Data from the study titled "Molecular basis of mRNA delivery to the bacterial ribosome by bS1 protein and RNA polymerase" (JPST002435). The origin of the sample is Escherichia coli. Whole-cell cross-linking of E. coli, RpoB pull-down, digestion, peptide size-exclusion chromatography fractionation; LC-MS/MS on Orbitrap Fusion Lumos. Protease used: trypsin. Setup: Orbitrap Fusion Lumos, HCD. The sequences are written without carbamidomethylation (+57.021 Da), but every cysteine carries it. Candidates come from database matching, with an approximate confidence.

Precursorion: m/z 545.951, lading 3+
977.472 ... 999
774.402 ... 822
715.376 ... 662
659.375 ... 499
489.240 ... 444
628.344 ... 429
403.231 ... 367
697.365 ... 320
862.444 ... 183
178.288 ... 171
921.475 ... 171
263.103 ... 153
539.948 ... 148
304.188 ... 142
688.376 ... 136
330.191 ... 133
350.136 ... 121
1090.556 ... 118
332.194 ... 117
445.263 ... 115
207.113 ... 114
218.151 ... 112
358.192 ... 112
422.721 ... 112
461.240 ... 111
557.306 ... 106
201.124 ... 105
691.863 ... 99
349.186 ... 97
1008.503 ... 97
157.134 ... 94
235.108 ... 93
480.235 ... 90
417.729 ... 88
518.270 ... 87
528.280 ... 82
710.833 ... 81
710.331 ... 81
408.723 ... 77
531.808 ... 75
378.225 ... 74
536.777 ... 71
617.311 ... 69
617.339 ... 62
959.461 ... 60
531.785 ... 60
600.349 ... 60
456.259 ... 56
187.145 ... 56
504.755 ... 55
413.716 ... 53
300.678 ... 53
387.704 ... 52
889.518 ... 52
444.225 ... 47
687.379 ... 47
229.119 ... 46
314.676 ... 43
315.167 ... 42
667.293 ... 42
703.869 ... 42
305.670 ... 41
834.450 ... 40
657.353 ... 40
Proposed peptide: no confident match
Measured neutral mass: 1634.831 Da